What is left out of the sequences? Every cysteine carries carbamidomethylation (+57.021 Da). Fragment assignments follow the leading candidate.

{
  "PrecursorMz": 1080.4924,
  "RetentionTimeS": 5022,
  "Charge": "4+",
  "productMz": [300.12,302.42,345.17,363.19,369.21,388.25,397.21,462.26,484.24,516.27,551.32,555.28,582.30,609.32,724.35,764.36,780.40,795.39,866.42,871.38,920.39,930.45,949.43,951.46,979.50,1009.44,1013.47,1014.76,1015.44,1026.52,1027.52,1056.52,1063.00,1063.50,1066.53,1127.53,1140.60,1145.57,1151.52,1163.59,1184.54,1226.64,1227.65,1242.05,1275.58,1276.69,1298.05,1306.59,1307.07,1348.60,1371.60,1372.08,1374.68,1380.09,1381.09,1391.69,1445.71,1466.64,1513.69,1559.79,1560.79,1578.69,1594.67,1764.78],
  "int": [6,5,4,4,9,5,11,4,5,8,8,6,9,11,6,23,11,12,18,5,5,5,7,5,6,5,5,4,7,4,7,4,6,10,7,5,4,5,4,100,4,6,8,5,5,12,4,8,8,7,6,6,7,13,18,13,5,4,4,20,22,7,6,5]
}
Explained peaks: 363.19 -> y3 +ESK | 462.26 -> y4 +V | 609.32 -> y5 +F | 724.35 -> y6 +D | 795.39 -> y7 +A | 866.42 -> y8 +A | 979.50 -> y9 +L | 1066.53 -> y10 +S | 1163.59 -> y11 +P | 582.30 -> y11(2+) | 1276.69 -> y12 +L | 1391.69 -> y13 +D | 1559.79 -> y15 +PA | 780.40 -> y15(2+) | 949.43 -> b15(2+) | 1063.50 -> b17(2+) +EV | 1307.07 -> b21(2+) | 1578.69 -> b26(2+) | 345.17 -> y3-18 | 1145.57 -> y11-18 | 1374.68 -> y13-17 | 1445.71 -> y14-17 | 1298.05 -> b21-18(2+) | 1371.60 -> b22-18(2+) | 1372.08 -> b22-17(2+) | 369.21 -> internal-PSLA | 397.21 -> internal-PADL | 555.28 -> internal-PSLAAD | 1560.79 -> y15 iso1
Candidates:
1) (ac)-ECCEKPLLEKSHCIAEVENDEM(ox)PADLPSLAADFVESK (confidence 15%)
2) ECCEK(ac)PLLEKSHCIAEVENDEM(ox)PADLPSLAADFVESK (confidence 10%)
3) ECCEKPLLEK(ac)SHCIAEVENDEM(ox)PADLPSLAADFVESK (confidence 5%)
4) other (confidence 70%)
Too few site-determining ions to place the modification firmly.
Precursor neutral mass: 4317.940 Da

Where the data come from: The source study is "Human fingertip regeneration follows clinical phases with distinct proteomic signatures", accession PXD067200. This one is from Homo sapiens. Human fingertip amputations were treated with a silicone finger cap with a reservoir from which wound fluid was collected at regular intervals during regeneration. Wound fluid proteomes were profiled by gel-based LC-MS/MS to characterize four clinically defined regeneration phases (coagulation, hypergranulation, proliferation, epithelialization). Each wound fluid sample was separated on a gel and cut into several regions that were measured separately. The enzyme used for digestion was trypsin. Run on Q Exactive HF.